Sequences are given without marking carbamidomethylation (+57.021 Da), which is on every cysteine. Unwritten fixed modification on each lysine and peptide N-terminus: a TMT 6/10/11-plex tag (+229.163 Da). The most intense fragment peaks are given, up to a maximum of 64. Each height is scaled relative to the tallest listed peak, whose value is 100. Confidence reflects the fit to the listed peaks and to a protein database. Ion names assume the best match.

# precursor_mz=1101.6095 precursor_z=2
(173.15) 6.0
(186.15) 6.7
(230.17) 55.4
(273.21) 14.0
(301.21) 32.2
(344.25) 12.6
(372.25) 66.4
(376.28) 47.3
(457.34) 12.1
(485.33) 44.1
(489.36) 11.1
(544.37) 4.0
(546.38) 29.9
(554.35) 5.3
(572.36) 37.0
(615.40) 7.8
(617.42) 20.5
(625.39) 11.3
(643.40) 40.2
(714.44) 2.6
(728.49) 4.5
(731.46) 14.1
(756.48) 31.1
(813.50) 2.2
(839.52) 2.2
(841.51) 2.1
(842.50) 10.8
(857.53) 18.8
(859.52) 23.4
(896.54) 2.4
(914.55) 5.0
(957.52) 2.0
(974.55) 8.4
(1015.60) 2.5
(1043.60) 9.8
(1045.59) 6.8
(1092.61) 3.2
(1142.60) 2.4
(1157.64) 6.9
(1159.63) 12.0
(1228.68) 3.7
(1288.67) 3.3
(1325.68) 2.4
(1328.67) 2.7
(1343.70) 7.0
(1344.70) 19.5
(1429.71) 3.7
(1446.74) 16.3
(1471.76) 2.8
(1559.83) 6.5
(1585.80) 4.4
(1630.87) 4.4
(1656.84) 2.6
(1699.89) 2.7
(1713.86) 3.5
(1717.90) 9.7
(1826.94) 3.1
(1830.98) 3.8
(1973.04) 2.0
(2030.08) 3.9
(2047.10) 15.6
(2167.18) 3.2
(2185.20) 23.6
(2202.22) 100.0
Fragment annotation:
- intact tag, 230.17
- a1+, 273.21
- b1+, 301.21
- a2+, 344.25
- b2+, 372.25
- y1+, 376.28
- a3+, 457.34
- b3+, 485.33
- y2+, 489.36
- a4+, 544.37
- y3+, 546.38
- b4-H2O+, 554.35
- b4+, 572.36
- a5+, 615.40
- y4+, 617.42
- b5-H2O+, 625.39
- b5+, 643.40
- y5-NH3+, 714.44
- a6+, 728.49
- y5+, 731.46
- b6+, 756.48
- b7-H2O+, 839.52
- y6-NH3+, 842.50
- b7+, 857.53
- y6+, 859.52
- b8-H2O+, 896.54
- b8+, 914.55
- y7-NH3+, 957.52
- y7+, 974.55
- a9+, 1015.60
- b9+, 1043.60
- y8+, 1045.59
- parent-H2O++, 1092.61
- y9-NH3+, 1142.60
- b10+, 1157.64
- y9+, 1159.63
- b11+, 1228.68
- y10+, 1288.67
- b12-H2O+, 1325.68
- y11-NH3+, 1328.67
- b12+, 1343.70
- y12-NH3+, 1429.71
- y12+, 1446.74
- b13+, 1471.76
- y13+, 1559.83
- b14+, 1585.80
- y14+, 1630.87
- b15+, 1656.84
- y15-H2O+, 1699.89
- b16+, 1713.86
- y15+, 1717.90
- b17+, 1826.94
- y16+, 1830.98
- parent+, 2202.22
Interpretation: AAISALTGENADQNAGIK - 0.99
Chemical formula: C88[13C]8H162N24[15N]2O32
Monoisotopic mass: 2201.2058 Da
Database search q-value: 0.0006
Species: Cupriavidus necator
Neutral mass: 2201.204 Da

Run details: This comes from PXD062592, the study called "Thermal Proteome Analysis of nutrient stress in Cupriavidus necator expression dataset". Source species: Cupriavidus necator H16. Experimental condition: strain: H16; material: cells. Digestion enzyme: trypsin. Measurements were performed with Q Exactive as the instrument. Where isotope peaks gave a fragment's charge, it was converted to its singly charged m/z.